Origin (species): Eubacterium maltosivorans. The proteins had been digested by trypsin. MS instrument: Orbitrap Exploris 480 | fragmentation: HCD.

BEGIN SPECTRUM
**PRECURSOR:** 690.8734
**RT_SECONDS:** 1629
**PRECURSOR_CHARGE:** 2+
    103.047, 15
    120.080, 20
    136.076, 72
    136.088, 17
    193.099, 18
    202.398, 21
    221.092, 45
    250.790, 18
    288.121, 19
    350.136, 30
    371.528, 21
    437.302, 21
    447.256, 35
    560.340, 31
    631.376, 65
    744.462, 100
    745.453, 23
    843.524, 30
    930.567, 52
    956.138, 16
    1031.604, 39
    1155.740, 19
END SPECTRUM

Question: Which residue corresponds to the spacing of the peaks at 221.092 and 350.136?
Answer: Measured gap 129.044 versus residue mass 129.043: a match to glutamate (E).

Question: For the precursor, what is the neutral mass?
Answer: The calculation (m/z − 1.00728) × 2 returns 1379.732 Da.

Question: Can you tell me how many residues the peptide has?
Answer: Length: 14 residues.

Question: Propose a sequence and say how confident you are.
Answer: YGETSVLAIAAASK
Match confidence: very high
Other candidates: none found

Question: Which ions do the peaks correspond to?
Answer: 136.076 is Y immonium; 193.099 is a2; 221.092 is b2; 288.121 is GET internal; 350.136 is b3; 447.256 is y5; 560.340 is y6; 631.376 is y7; 744.462 is y8; 843.524 is y9; 930.567 is y10; 1031.604 is y11

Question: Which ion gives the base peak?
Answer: m/z 744.462, ion y8, the last 8 residues (LAIAAASK), charge 1+.